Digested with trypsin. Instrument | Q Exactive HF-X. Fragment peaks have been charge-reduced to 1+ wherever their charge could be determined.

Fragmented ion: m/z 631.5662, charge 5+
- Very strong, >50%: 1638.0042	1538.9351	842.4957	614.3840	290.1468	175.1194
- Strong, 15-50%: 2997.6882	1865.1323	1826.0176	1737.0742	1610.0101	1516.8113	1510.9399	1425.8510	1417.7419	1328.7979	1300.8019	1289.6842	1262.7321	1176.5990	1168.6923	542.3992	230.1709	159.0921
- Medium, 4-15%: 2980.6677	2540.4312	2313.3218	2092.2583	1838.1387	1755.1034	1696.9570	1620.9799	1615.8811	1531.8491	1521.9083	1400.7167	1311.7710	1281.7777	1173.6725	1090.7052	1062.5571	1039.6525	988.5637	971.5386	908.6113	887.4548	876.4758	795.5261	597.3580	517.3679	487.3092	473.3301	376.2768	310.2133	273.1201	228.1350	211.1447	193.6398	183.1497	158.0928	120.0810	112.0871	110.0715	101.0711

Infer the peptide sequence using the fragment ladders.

From precursor m/z 631.5662 and charge 5+, the neutral mass comes to 3152.795 Da.

y ladder, read from the C-terminal end, beginning with water plus a proton (19.018):
y1 175.1194: +156.1016 = R
y2 290.1468: +115.0274 = D
y 876.4758: +586.3290 = a gap that this step does not resolve
y 1062.5571: +186.0813 = W
y 1176.5990: +114.0419 = N
y 1289.6842: +113.0852 = L/I
y 1417.7419: +128.0577 = Q
y 1516.8113: +99.0694 = V
y 1615.8811: +99.0698 = V
y 1826.0176: +210.1365 = a gap that could be L/I + P
y 2540.4312: +714.4136 = a gap that this step does not resolve
Last y ion to whole peptide (MH+): 613.37 = a gap that this step does not resolve

Stepping through the b ions from the N-terminus, beginning from a proton (1.007):
b 614.3840: +613.3767 = a gap that this step does not resolve
b 842.4957: +228.1117 = a gap that could be D + L/I, or E + V, or M + P
b 971.5386: +129.0429 = E
b 1328.7979: +357.2593 = K(+229.16)
b 1425.8510: +97.0531 = P
b 1538.9351: +113.0841 = L/I
b 1638.0042: +99.0691 = V
b 1737.0742: +99.0700 = V
b 1865.1323: +128.0581 = Q
b 2092.2583: +227.1260 = a gap that could be A + R, or L/I + N, or Q + V

From these steps alone: [613.3767][228.1117]EK[TMT6plex]PLVVQLNW[586.3290]DR. Any L could be I.

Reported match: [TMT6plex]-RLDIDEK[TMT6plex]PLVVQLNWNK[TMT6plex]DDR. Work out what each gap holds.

[TMT6plex]-RLD accounts for the 613.3767 gap (calc. 613.375).
ID accounts for the 228.1117 gap (calc. 228.111).
NK[TMT6plex]D accounts for the 586.3290 gap (calc. 586.328).
Peptide mass: 3152.791 Da (calculated).

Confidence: very high
Peak identities: 175.12 = y(1), 290.15 = y(2), 876.48 = y(5), 1062.56 = y(6), 1176.60 = y(7), 1289.68 = y(8), 1417.74 = y(9), 1516.81 = y(10), 1615.88 = y(11), 1826.02 = y(13), 2540.43 = y(17), 193.64 = b(1)^2, 614.38 = b(3), 842.50 = b(5), 971.54 = b(6), 1328.80 = b(7), 1425.85 = b(8), 1538.94 = b(9), 1638.00 = b(10), 1737.07 = b(11), 1865.13 = b(12), 2092.26 = b(14), 158.09 = y(1)-NH3, 273.12 = y(2)-NH3, 1400.72 = y(9)-NH3, 597.36 = b(3)-NH3, 1311.77 = b(7)-NH3, 1521.91 = b(9)-NH3, 1620.98 = b(10)-NH3, 1300.80 = a(7), 1510.94 = a(9), 1610.01 = a(10), 183.15 = internal PL-CO, 211.14 = internal PL, 228.14 = internal VQ, 310.21 = internal PLV, 487.31 = internal EK[TMT6plex], 101.07 = Q immonium, 112.09 = R-NH3 immonium, 159.09 = W immonium, 230.17 = intact tag